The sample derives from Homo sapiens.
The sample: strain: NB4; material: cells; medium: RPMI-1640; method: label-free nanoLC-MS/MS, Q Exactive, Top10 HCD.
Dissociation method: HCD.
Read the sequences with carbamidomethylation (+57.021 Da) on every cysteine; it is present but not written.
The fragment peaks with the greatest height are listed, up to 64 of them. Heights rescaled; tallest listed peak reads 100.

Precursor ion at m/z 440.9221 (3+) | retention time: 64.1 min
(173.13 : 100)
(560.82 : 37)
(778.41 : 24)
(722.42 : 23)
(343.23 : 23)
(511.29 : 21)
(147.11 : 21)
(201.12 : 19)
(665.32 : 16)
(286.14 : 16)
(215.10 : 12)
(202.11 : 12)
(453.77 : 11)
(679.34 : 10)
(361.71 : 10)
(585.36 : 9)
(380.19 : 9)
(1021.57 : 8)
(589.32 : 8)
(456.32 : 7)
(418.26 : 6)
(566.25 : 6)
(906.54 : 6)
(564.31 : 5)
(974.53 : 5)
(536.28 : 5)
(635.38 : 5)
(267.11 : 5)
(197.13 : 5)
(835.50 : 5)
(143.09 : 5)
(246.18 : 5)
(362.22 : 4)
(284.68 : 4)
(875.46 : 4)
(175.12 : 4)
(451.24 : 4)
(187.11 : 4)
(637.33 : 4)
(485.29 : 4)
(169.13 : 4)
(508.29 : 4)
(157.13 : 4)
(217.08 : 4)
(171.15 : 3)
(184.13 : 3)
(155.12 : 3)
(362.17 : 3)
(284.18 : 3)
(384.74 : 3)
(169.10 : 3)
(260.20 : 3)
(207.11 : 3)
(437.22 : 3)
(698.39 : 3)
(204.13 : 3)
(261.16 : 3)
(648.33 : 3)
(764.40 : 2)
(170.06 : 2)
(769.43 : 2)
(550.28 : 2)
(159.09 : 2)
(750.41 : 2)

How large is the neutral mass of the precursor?
It comes to 1319.744 Da, via (m/z − 1.00728) × 3.

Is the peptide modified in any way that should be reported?
None to report.

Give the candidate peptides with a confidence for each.
#1 TVVDALHEIPVK (very high)

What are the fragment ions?
a2 = 173.13, y10 2+ = 560.82, y6 = 722.42, y3 = 343.23, y9 2+ = 511.29, y1 = 147.11, b2 = 201.12, int(VDA) = 286.14, int(VD) = 215.10, y8 2+ = 453.77, y6 2+ = 361.71, y5 = 585.36, int(LHE) = 380.19, y9 = 1021.57, y4 = 456.32, y7 2+ = 418.26, y8 = 906.54, int(HE) = 267.11, int(PV) = 197.13, y7 = 835.50, y2 = 246.18, int(VD-CO) = 187.11, int(PV-CO) = 169.13, int(DALH) = 437.22

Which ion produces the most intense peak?
The peak at m/z 173.13 comes from a2, that is, the first 2 residues (TV), charge 1+, minus CO.

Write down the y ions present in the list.
y1, y2, y3, y4, y5, y6, y7, y8, y9 and y10.

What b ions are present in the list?
b2.

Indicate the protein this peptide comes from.
Insulin-like growth factor-binding protein 7 (IGFBP7, Q16270), residues 264 to 275.